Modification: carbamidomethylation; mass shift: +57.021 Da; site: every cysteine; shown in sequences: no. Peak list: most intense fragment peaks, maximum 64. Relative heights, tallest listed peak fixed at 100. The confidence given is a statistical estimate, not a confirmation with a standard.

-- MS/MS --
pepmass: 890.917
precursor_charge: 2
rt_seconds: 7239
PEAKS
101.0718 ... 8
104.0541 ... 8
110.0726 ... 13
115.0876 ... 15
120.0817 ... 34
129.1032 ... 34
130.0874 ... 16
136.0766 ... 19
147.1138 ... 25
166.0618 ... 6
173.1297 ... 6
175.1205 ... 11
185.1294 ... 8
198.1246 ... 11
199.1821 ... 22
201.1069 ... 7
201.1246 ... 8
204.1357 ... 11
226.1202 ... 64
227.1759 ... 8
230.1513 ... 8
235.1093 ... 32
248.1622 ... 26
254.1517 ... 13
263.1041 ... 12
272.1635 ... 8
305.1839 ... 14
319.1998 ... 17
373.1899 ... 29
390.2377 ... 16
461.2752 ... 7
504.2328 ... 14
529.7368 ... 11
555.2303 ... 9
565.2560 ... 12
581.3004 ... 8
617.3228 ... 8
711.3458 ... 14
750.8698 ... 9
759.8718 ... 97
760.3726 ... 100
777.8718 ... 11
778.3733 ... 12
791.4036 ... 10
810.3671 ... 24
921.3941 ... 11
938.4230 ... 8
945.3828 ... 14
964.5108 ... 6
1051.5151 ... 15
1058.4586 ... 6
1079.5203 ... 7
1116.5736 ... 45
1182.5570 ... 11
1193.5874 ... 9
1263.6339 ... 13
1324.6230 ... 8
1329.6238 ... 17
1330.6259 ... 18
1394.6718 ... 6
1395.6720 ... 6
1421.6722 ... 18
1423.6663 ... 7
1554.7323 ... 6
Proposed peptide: DFPPMNDEFNLAAATK, probability 0.99
PTMs: none
Elemental formula: C79H117N19O26S
Calculated monoisotopic mass: 1779.8138 Da
Neutral mass: 1779.819 Da
Order not shown by the fragments: D1-F2, N6-D7, E8-L11
Peak assignments:
147.1138  y1+
248.1622  y2+
319.1998  y3+
390.2377  y4+
461.2752  y5+
964.5108  y9+
1193.5874  y11+
1324.6230  y12+
1421.6722  y13+
711.3458  y13++
759.8718  y14++
263.1041  b2+
129.1032  y1-H2O+
130.0874  y1-NH3+
230.1513  y2-H2O+
750.8698  y14-H2O++
235.1093  a2+
555.2303  internal PPMND
104.0541  imm(M)
120.0817  imm(F)
760.3726  y14++ isotope
Probably co-isolated: LASLMFPLDTSQVNSR (2+, m/z 889.96): y1+ 175.1205, b2+ 185.1294, b3+ 272.1635, y7+ 791.4036, y10+ 1116.5736, y11+ 1263.6339

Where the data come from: The specimen is from Candida albicans. Recorded for this sample: material: isolated mitochondria; extract: FASP trypsin digest. Enzymatic digestion was performed using trypsin. Note that the data were acquired on LTQ Orbitrap Elite with HCD fragmentation.